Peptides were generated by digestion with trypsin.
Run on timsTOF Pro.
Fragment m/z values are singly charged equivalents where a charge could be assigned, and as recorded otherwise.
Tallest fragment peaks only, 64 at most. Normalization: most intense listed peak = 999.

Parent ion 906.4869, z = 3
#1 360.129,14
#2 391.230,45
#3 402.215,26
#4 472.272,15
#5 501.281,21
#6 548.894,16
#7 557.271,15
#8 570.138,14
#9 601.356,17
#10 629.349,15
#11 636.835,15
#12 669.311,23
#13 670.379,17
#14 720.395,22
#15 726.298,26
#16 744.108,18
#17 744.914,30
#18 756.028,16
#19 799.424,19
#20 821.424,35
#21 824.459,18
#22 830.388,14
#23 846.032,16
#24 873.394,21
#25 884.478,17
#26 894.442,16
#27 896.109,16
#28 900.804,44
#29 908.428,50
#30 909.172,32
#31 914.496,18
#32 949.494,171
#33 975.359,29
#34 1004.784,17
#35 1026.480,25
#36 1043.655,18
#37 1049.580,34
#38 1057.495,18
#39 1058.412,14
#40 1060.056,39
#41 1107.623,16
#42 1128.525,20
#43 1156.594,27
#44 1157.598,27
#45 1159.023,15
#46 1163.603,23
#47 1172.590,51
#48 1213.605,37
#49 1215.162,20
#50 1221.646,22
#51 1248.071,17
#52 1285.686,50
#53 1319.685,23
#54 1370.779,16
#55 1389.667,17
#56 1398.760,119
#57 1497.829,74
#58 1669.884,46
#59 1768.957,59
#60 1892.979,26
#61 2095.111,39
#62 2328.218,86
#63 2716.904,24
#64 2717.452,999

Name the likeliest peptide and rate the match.
KC[+57.0215]IVVEEGKEILVGDVGATITDPFK
Estimated confidence: 0.99

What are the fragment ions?
y3 391.230 | b3 402.215 | b4 501.281 | y6 720.395 | precursor-NH3^3 900.804 | y9 949.494 | y11 1163.603 | b10 1172.590 | y23^2 1215.162 | b11 1285.686 | y13 1319.685 | b12 1398.760 | b13 1497.829 | b15 1669.884 | b16 1768.957 | precursor 2717.452

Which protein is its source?
Destrin (Dstn, Q9R0P5), residues 45 to 69.

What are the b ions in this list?
b3, b4, b10, b11, b12, b13, b15 and b16.

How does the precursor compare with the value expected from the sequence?
Theory gives m/z 906.4858; the error is then +1.2 ppm.

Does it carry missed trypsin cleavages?
Yes, 2; the enzyme did not cut after K1 and K9.